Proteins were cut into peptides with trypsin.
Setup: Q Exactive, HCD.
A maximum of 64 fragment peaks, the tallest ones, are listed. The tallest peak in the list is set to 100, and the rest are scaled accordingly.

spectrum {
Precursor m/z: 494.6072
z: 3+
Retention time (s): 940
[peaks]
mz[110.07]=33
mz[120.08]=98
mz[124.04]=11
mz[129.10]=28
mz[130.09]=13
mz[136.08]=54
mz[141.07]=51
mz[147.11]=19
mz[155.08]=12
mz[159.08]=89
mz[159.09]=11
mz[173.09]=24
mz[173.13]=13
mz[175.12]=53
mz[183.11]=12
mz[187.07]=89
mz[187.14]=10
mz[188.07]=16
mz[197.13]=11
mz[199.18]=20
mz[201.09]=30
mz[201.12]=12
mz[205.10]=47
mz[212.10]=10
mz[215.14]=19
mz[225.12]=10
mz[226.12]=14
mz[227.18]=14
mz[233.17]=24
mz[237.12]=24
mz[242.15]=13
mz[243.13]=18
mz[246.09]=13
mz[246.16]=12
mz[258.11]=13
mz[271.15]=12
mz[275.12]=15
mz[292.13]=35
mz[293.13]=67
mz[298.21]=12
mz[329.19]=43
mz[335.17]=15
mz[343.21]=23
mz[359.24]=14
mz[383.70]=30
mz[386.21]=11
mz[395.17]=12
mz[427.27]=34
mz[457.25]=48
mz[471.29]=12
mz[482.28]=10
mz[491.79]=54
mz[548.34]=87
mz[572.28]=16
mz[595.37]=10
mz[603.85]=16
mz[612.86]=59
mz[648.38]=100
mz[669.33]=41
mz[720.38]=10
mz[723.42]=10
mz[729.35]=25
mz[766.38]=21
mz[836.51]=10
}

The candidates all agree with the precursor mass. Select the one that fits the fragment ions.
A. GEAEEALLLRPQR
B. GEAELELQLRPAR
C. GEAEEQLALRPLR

Candidate B, GEAELELQLRPAR.

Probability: 0.99
Annotation: [(175.12, "y_1"), (246.16, "y_2"), (343.21, "y_3"), (427.27, "y_7++"), (491.79, "y_8++"), (548.34, "y_9++"), (612.86, "y_10++"), (648.38, "y_11++"), (187.07, "b_2"), (258.11, "b_3"), (482.28, "y_4-NH3"), (595.37, "y_5-NH3"), (723.42, "y_6-NH3"), (836.51, "y_7-NH3"), (603.85, "y_10-H2O++"), (159.08, "a_2")]